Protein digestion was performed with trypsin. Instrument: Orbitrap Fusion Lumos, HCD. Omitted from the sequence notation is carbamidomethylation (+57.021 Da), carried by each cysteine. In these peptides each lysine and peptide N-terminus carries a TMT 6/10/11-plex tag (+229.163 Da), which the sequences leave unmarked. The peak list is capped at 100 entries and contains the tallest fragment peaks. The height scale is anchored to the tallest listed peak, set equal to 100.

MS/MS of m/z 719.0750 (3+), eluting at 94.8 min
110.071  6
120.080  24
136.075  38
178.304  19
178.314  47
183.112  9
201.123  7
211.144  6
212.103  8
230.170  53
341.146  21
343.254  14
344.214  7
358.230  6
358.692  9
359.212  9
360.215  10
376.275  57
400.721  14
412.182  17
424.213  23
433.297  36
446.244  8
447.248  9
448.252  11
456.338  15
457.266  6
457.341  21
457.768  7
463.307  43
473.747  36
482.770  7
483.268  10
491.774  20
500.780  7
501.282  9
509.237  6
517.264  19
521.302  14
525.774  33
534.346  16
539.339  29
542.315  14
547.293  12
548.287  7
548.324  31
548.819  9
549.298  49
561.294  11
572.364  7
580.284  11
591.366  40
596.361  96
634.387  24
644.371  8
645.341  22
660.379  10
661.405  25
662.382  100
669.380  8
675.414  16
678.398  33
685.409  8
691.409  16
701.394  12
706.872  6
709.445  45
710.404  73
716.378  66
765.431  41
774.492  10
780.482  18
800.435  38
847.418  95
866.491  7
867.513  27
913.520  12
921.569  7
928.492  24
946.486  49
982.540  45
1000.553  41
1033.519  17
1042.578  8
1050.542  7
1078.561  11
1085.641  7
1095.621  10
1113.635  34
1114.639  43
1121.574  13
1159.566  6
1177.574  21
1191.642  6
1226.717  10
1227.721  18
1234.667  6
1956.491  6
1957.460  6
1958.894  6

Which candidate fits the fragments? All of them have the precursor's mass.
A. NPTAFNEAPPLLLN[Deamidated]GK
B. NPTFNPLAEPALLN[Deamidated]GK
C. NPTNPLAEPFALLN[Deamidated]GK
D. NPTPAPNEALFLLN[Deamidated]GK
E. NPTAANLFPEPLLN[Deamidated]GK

Result: D, NPTPAPNEALFLLN[Deamidated]GK. Matched b and y fragment ions: 7 for A, 7 for B, 8 for C, 12 for D and 7 for E.

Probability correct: 0.99
Peak assignments: 120.08 (imm F); 230.17 (whole tag); 344.21 (b1); 376.28 (y1); 433.30 (y2); 542.32 (b3); 548.32 (y3); 661.41 (y4); 710.40 (b5); 774.49 (y5); 921.57 (y6); 1033.52 (b8-NH3); 1050.54 (b8); 1121.57 (b9); 1234.67 (b10)